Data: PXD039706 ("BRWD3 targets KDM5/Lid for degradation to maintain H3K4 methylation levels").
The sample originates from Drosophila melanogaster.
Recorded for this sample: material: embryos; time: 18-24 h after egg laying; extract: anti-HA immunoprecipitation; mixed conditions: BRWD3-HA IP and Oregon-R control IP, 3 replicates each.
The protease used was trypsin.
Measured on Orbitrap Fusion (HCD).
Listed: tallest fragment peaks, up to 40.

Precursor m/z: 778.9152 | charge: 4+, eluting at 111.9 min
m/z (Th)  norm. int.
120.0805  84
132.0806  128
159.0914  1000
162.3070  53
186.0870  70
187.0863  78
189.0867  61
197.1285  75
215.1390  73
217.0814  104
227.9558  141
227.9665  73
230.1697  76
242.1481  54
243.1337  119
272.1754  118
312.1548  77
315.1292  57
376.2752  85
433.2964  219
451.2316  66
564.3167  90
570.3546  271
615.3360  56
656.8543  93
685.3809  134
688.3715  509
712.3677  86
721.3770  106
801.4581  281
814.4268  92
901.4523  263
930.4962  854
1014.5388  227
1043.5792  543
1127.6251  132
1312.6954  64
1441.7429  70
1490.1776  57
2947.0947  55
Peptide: (+229.16)-TIEDIELWLSEIEGQLLSEDHGK(+229.16)
Chance of being right: 99%
Also possible: n/a
Mods: a TMT 6/10/11-plex tag on the N-terminus and a TMT 6/10/11-plex tag on K23
Formula: C133[13C]8H224N30[15N]2O46
Error: -2.1 ppm
Bonds covered: 14 of 22
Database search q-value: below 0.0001
Protein: Spectrin alpha chain (alpha-Spec, P13395)
Residues: 689-711
Protein's organism: Drosophila melanogaster
Order not shown by the fragments: T1-D4, W8-I12, G14-Q15
Matched peaks:
immonium W	159.0914
b6	930.4962
b7	1043.5792
b4	688.3715
b5	801.4581
y3	570.3546
y6	901.4523
y7	1014.5388
y2	433.2964
y4	685.3809
y8	1127.6251
internal-IE	243.1337
y11++	721.3770
internal-SE	217.0814
y10++	656.8543
y5	814.4268
y8++	564.3167
y11-H2O++	712.3677
y1	376.2752
whole tag	230.1697
internal-IE-CO	215.1390
internal-GQ	186.0870
y11	1441.7429
y6++	451.2316
y10	1312.6954
internal-SE-CO	189.0867
internal-EGQ	315.1292
internal-QL	242.1481